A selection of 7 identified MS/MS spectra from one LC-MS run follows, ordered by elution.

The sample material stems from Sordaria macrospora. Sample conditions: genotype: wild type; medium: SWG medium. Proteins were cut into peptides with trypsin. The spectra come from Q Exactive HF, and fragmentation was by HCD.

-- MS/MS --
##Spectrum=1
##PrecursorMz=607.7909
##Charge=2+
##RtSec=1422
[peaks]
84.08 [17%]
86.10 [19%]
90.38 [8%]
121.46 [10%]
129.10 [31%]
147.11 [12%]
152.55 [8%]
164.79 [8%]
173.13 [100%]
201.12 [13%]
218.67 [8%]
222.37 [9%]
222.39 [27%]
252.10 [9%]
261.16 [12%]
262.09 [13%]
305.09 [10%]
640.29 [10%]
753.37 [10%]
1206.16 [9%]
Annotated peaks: y1 +K = 147.11, y2 +N = 261.16, y5 +TDY = 640.29, b2 +SL = 201.12, y1-H2O = 129.10, a2 = 173.13, internal NM[+15.9949] = 262.09, imm. K-NH3 = 84.08, imm. L/I = 86.10
Peptide: SLNM[+15.9949]LTDYNK
Estimated confidence: firm
Could also be: none close
Chemical formula: C51H83N13O19S
Measured neutral mass: 1213.567 Da

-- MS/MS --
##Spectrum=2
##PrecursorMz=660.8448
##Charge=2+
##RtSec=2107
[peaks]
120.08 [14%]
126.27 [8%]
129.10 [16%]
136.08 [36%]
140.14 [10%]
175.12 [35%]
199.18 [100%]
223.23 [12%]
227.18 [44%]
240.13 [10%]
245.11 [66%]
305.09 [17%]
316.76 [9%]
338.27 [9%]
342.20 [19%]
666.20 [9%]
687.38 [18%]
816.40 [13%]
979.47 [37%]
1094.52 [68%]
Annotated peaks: y1 +R = 175.12, y6 = 687.38, y8 +YE = 979.47, y9 +D = 1094.52, b2 +IL = 227.18, b3 +D = 342.20, a2 = 199.18, imm. Y = 136.08
Peptide: ILDYENGEIVR
Estimated confidence: good
Could also be: none close
Chemical formula: C58H93N15O20
Measured neutral mass: 1319.675 Da

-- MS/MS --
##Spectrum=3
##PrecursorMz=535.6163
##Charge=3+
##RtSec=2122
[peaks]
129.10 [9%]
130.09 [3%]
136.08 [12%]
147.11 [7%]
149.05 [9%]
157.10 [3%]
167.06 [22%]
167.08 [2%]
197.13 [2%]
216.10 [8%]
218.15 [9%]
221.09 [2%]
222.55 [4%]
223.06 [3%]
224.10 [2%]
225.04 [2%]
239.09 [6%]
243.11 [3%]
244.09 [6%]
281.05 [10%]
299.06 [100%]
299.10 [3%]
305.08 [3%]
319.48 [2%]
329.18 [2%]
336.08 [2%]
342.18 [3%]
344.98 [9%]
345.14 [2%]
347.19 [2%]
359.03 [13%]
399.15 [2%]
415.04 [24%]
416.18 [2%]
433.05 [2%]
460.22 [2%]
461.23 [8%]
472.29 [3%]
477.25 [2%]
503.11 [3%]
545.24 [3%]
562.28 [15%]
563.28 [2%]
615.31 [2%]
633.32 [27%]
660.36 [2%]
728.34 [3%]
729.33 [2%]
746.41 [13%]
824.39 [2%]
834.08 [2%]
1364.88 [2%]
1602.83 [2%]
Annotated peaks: y1 +K = 147.11, y2 +A = 218.15, y3 +E = 347.19, y4 +N = 461.23, y5 +T = 562.28, y6 +A = 633.32, y7 +L = 746.41, b2 +VG = 157.10, b4 +AN = 342.18, y1-NH3 = 130.09, y3-H2O = 329.18, y6-H2O = 615.31, b6-NH3 = 545.24, b8-H2O = 728.34, b8-NH3 = 729.33, a2 = 129.10, internal GAN = 243.11, internal TNE = 345.14, internal ATNE = 416.18, imm. Y = 136.08
Peptide: VGANYGPSLLATNEAK
Estimated confidence: firm
Could also be: none close
Chemical formula: C70H113N19O24
Measured neutral mass: 1603.827 Da

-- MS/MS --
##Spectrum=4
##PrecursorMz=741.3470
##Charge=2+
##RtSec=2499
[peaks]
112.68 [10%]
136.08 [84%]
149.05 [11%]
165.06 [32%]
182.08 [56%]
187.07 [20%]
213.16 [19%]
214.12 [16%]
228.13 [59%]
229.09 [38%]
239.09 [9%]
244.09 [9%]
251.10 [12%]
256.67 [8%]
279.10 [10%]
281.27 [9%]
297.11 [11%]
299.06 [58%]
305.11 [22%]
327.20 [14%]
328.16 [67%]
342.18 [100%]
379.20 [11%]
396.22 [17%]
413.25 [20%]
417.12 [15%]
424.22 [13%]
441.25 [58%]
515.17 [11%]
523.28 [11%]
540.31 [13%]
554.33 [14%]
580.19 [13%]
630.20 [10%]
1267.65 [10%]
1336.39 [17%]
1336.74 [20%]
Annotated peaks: y1 +Y = 182.08, y2 +D = 297.11, b2 +IN = 228.13, b3 +N = 342.18, b4 +V = 441.25, b5 +I = 554.33, y2-H2O = 279.10, y5-H2O = 580.19, b4-NH3 = 424.22, a4 = 413.25, internal GE = 187.07, internal VI = 213.16, internal NV = 214.12, internal NN = 229.09, internal NVI = 327.20, internal NNV = 328.16, imm. Y = 136.08
Peptide: INNVIVSGSGEDDY
Estimated confidence: good
Could also be: none close
Chemical formula: C62H96N16O26
Measured neutral mass: 1480.679 Da

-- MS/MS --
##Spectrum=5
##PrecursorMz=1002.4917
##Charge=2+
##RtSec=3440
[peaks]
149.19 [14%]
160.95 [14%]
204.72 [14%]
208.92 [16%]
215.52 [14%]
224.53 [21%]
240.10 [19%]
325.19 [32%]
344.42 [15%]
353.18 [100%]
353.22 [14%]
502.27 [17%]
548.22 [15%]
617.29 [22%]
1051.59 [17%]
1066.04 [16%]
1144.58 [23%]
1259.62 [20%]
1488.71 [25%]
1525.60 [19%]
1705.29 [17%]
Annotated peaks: y4 = 502.27, y10 = 1144.58, y11 +D = 1259.62, y13 +TQ = 1488.71, b2 +[-17.0265]-QQ = 240.10, b3 +L = 353.18, b5 +YT = 617.29, a3 = 325.19
Peptide: [-17.0265]-QQLYTQDSEIIAEAHFK
Estimated confidence: good
Could also be: none close
Chemical formula: C90H134N22O30
Measured neutral mass: 2002.969 Da

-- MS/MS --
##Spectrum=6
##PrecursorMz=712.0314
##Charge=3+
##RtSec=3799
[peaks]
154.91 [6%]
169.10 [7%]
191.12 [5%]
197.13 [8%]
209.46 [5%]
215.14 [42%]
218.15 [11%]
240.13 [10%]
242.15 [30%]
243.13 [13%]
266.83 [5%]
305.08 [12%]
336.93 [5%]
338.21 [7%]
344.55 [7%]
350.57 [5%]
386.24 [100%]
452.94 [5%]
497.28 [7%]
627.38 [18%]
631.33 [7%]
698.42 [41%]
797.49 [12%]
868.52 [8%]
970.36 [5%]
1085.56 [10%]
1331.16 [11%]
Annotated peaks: y2 +AK = 218.15, y4 +PA = 386.24, y6 +LQ = 627.38, y7 +A = 698.42, y8 +V = 797.49, y9 +A = 868.52, y11 +GC[+57.0215] = 1085.56, b2 +EL = 243.13, b5 +LQF = 631.33, y5-NH3 = 497.28, b3-H2O = 338.21, a2 = 215.14, internal PA = 169.10, internal PAA = 240.13, internal LQ = 242.15
Peptide: ELLQFAEAM[+15.9949]GC[+57.0215]AVALQPAAK
Estimated confidence: good
Could also be: none close
Chemical formula: C93H152N24O29S2
Measured neutral mass: 2133.072 Da

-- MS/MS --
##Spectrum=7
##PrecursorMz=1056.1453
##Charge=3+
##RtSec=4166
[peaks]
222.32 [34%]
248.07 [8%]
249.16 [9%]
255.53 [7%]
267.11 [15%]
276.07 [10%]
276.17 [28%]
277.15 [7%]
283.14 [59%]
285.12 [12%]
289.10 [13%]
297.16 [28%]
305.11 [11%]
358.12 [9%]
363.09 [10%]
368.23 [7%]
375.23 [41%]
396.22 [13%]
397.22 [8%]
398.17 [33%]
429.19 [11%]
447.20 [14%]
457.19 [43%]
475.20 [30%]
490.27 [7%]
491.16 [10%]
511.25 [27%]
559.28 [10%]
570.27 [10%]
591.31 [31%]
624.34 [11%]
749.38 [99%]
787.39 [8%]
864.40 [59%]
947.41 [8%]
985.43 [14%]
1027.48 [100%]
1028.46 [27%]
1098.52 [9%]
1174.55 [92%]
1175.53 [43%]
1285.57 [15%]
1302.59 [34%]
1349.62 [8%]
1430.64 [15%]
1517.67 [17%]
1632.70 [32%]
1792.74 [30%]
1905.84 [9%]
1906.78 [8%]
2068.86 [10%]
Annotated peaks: y2 +TR = 276.17, y3 +V = 375.23, y4 +D = 490.27, y5 +T = 591.31, y7 +GT = 749.38, y8 +D = 864.40, y9 +Y = 1027.48, y10 +F = 1174.55, y11 +Q = 1302.59, y13 +GA = 1430.64, y14 +S = 1517.67, y15 +D = 1632.70, y16 +C[+57.0215] = 1792.74, y17 +L = 1905.84, y18 +Y = 2068.86, b3 +GAC[+57.0215] = 289.10, b5 +SV = 475.20, b10 = 985.43, b11 +I = 1098.52, y11-NH3 = 1285.57, y21-NH3++ = 1175.53, b4-H2O = 358.12, b5-H2O = 457.19, b6-H2O = 570.27, a5 = 447.20, internal C[+57.0215]S = 248.07, internal IY-CO = 249.16, internal C[+57.0215]D = 276.07, internal IY = 277.15, internal PNA = 283.14, internal PNAI = 396.22, internal DPNA = 398.17
Peptide: GAC[+57.0215]SVIDPNAIYLC[+57.0215]DSGAQFYDGTTDVTR
Estimated confidence: firm
Could also be: none close
Chemical formula: C134H204N36O49S2
Measured neutral mass: 3165.414 Da